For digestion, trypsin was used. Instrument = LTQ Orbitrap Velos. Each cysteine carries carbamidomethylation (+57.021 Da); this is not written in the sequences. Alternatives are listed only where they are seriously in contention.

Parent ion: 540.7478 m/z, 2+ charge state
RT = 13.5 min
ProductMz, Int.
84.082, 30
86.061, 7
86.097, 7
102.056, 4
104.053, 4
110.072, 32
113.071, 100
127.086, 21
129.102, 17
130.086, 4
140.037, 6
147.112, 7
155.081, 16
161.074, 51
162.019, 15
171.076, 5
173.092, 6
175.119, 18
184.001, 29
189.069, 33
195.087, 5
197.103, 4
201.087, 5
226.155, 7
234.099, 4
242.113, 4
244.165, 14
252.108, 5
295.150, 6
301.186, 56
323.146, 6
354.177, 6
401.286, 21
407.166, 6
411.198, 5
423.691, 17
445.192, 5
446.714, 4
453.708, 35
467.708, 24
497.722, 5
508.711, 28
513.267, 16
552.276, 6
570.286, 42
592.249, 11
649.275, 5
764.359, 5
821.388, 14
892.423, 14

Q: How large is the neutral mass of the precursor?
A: 1079.481 Da, where the mass equals 2 times (m/z − 1.00728).

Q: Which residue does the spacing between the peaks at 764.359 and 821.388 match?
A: The spacing comes out at 57.029. That corresponds to glycine (G), residue mass 57.021.

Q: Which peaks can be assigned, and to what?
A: 84.082 = immonium K-NH3, 104.053 = immonium M, 110.072 = immonium H, 129.102 = y1-H2O, 130.086 = y1-NH3, 147.112 = y1, 161.074 = a2, 189.069 = b2, 226.155 = y2-H2O, 244.165 = y2, 252.108 = int. GGH, 301.186 = y3, 323.146 = int. AGGH, 354.177 = y7++, 407.166 = int. HGPD, 411.198 = y9++, 446.714 = y10++, 513.267 = y5, 552.276 = y6-H2O, 570.286 = y6, 764.359 = y8, 821.388 = y9, 892.423 = y10

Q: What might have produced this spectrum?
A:
  GMAGGHGPDGPK (0.99)

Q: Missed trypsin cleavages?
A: There are none.

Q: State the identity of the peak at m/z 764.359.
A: The ion y8 accounts for m/z 764.359: the last 8 residues (GHGPDGPK), charge 1+.

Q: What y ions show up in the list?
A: y1, y2, y3, y5, y6, y7, y8, y9 and y10.

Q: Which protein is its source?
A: Collagen alpha-2(V) chain (COL5A2, P05997), residues 732 to 743.